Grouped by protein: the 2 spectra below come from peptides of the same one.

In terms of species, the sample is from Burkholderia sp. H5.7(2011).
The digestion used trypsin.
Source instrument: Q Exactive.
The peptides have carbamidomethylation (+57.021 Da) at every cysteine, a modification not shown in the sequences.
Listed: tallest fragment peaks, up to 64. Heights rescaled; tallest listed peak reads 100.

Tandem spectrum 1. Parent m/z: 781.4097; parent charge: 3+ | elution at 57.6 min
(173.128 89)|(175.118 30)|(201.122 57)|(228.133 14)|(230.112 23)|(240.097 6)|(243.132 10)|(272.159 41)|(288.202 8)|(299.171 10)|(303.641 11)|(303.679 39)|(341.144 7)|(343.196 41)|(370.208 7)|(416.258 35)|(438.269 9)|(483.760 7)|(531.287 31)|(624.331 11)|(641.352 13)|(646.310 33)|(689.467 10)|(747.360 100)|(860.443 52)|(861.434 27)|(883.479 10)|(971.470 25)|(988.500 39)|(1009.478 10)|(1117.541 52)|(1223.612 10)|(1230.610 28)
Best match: TVAAINALETQIEQLTDDQLR
Certainty: high, 99%
Alternatives: -
Assigned peaks: a2 at 173.128; y1 at 175.118; b2 at 201.122; IN internal at 228.133; TQ internal at 230.112; LE internal at 243.132; b3 at 272.159; y2 at 288.202; AIN internal at 299.171; b4 at 343.196; AAIN internal at 370.208; y3 at 416.258; b5-18 at 438.269; y4 at 531.287; b7-17 at 624.331; y5 at 646.310; y6 at 747.360; y7 at 860.443; b9 at 883.479; y8-17 at 971.470; y8 at 988.500; y9 at 1117.541

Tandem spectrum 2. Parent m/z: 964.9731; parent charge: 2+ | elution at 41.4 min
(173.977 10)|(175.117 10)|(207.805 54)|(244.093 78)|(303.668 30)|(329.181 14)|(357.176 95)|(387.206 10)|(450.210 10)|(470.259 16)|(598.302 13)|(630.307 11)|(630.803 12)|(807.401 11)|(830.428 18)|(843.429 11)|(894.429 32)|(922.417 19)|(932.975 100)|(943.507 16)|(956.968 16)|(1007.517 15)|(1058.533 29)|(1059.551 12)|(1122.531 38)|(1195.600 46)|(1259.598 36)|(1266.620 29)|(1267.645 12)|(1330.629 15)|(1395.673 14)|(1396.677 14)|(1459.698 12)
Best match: NELLEAHDITETIGAM(+15.99)R
Certainty: high, 99%
Alternatives: -
Assigned peaks: y1 at 175.117; b2 at 244.093; a3 at 329.181; b3 at 357.176; y4 at 450.210; b4 at 470.259; y11-64^2 at 598.302; y11^2 at 630.307; y11^2 13C at 630.803; b7 at 807.401; y8-64 at 830.428; y15^2 at 843.429; y8 at 894.429; b8 at 922.417; precursor-64^2 at 932.975; y9 at 1007.517; y10 at 1122.531; y11-64 at 1195.600; y11 at 1259.598; y12 at 1330.629; y13-64 at 1395.673; y13-64 13C at 1396.677; y13 at 1459.698

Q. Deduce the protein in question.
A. Protein translocase subunit SecA (secA, A0A103QNP4, Burkholderia ubonensis).

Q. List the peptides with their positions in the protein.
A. TVAAINALETQIEQLTDDQLR (24-44), NELLEAHDITETIGAMR (674-690).

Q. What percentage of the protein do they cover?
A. Of the 932 residues in the protein, the peptides cover 38, or 4%.